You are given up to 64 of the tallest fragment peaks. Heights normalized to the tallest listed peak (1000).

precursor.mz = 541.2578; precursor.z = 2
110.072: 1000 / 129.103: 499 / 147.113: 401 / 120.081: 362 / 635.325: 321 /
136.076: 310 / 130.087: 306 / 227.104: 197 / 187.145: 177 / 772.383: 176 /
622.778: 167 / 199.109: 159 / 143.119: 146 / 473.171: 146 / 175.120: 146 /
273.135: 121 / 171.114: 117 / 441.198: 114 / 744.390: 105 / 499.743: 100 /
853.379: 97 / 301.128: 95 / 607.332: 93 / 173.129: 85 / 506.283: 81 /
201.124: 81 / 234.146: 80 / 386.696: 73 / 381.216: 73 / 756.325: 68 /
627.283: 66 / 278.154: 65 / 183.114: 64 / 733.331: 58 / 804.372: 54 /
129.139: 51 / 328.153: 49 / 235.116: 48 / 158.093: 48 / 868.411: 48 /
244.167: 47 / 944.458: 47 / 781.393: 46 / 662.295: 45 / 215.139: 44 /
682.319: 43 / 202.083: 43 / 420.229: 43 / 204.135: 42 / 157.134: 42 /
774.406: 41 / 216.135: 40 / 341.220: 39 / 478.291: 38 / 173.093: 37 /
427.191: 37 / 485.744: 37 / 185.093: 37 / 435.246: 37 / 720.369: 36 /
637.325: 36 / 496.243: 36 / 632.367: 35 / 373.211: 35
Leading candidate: HYVFDAAMK (confidence 99%)
Modifications: none
Monoisotopic mass: 1080.5063 Da
Precursor error: -4.8 ppm
Cleavages seen: 7 of 8
Precursor neutral mass: 1080.501 Da
Residues the ladder does not order: F4-D5
Interpreted peaks:
H immonium: 110.07
F immonium: 120.08
y1-H2O: 129.10
y1-NH3: 130.09
Y immonium: 136.08
y1: 147.11
a2: 273.14
y2: 278.15
b2: 301.13
y4: 420.23
b5: 662.30
y6: 682.32
b6: 733.33
y7: 781.39
b7: 804.37
y8: 944.46

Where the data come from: Protease used: trypsin. Fragmentation: HCD.